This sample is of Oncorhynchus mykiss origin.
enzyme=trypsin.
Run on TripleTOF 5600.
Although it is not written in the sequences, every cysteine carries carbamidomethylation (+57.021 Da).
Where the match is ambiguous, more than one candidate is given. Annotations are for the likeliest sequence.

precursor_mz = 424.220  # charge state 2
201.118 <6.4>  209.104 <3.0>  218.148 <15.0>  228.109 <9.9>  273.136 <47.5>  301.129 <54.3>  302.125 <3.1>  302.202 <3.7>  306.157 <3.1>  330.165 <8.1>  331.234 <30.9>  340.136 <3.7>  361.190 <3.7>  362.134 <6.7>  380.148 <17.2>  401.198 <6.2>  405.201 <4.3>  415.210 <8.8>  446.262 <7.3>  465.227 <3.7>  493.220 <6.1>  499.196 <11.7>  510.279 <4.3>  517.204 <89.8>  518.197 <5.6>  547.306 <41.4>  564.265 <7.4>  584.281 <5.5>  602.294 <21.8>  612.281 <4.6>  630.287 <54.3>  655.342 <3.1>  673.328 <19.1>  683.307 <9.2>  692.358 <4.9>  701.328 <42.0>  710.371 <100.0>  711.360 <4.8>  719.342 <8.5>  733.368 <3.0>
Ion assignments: y_2 +AK = 218.148, y_3 +L = 331.234, y_4 +D = 446.262, y_5 +T = 547.306, y_6 +Y = 710.371, b_2 +HY = 301.129, b_4 +TD = 517.204, b_5 +L = 630.287, b_6 +A = 701.328, y_6-H2O = 692.358, b_4-H2O = 499.196, b_5-H2O = 612.281, b_6-H2O = 683.307, a_2 = 273.136, a_5 = 602.294, a_6 = 673.328, parent-H2O++ = 415.210, internal TDL = 330.165
Peptide call: HYTDLAK
Chance of being right: 0.99
Elemental formula: C38H58N10O12 | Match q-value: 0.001 | Stretches of unproven order: none